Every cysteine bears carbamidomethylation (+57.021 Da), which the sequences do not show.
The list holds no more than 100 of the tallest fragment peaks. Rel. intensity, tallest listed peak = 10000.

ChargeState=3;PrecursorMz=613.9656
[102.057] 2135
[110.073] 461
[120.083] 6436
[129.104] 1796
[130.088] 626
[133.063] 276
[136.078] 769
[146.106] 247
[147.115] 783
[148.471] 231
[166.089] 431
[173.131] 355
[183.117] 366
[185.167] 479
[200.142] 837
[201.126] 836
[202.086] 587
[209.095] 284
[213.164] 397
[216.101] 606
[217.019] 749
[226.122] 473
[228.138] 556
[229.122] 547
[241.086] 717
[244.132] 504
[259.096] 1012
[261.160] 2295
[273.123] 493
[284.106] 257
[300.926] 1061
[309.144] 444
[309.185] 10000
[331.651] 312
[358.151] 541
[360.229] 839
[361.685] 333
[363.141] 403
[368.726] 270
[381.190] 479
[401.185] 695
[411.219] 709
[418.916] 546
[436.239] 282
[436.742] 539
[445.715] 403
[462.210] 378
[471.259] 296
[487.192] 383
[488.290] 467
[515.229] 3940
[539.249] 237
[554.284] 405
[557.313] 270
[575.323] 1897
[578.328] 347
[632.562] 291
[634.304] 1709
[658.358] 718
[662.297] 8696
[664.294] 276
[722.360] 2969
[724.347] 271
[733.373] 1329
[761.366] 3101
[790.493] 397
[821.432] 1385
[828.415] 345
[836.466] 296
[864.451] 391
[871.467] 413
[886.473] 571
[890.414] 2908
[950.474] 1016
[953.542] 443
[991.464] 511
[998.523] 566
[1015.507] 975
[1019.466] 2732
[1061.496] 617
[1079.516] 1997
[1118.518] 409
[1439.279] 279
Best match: REDNFVEEVM[Oxidation]SQVNK
Estimated confidence: 99%
Chemical formula: C76H122N22O29S | Monoisotopic mass: 1838.8469 Da | Precursor mass error: +15.3 ppm | Intensity explained: 69% | Bond coverage: 12 of 14 | From protein: Elongation factor Ts (tsf, A0AAW9JZS4) | Taxon: Carnobacterium maltaromaticum | Measured neutral mass: 1838.875 Da | Order taken from the database: R1-D3
Annotation:
E immonium 102.057
F immonium 120.083
y1-H2O 129.104
y1-NH3 130.088
y1 147.115
int(QV-CO) 200.142
int(VE-CO) 201.126
int(SQ) 216.101
int(QV) 228.138
int(VE) 229.122
int(EE-H2O) 241.086
y2-NH3 244.132
int(EE) 259.096
y2 261.160
b5 2+ 331.651
y3 360.229
y6 2+ 361.685
int(M[Oxidation]SQ) 363.141
b6 2+ 381.190
b3 401.185
y7 2+ 411.219
b7 2+ 445.715
int(VM[Oxidation]SQ) 462.210
y4-NH3 471.259
y4 488.290
b4 515.229
y5-H2O 557.313
y5 575.323
a5 634.304
y6-CH4SO 658.358
b5 662.297
y6 722.360
a6 733.373
b6 761.366
y7 821.432
y8-CH4SO 886.473
b7 890.414
y8 950.474
a8 991.464
b8 1019.466
y9 1079.516
b9 1118.518

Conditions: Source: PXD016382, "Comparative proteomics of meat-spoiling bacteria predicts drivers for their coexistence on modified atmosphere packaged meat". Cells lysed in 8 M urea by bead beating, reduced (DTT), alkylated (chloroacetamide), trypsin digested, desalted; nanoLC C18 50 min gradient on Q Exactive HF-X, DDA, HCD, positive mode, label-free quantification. The sample: material: bacterial cells; medium: meat simulation medium; time: exponential growth phase. Digestion protease: trypsin. Mass spectrometer Q Exactive HF-X, fragmentation HCD.